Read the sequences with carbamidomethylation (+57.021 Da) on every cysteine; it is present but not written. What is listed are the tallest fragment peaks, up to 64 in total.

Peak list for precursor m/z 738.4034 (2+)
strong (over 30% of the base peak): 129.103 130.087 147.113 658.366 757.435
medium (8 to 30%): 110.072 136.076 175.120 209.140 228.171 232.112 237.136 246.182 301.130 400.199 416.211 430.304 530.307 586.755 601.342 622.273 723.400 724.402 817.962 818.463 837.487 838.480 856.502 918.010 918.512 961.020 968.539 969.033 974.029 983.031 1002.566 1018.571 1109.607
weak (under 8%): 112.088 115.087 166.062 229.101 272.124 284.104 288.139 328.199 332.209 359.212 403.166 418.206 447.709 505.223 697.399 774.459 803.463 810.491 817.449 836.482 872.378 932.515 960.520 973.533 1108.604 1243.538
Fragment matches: y1 (147.113); y4 (430.304); y10 (1002.566); b2 (228.171); b3 (359.212); y1-H2O (129.103); y1-NH3 (130.087)
Sequences that fit:
1) VKMDPMSASVIGIK: 90%
PTMs: none
Theoretical neutral mass: 1474.7888 Da
Precursor error: +2.4 ppm
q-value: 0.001
Protein match: ATP-dependent 6-phosphofructokinase (emp-3, Q7SI23)
Taxon: Neurospora crassa
Order not shown by the fragments: V1-K2, P5-V10, I11-I13

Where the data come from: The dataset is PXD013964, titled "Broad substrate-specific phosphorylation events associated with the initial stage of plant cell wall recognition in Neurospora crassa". The sample under study is from Neurospora crassa. Conditions of this sample: strain: FGSC 2489; genotype: wild type; medium: Vogel's salts, pre-grown on 2% sucrose; treatment: D-xylose; dose: 2 mM; time: 2 minute. Protein digestion was performed with trypsin. The instrument was Q Exactive.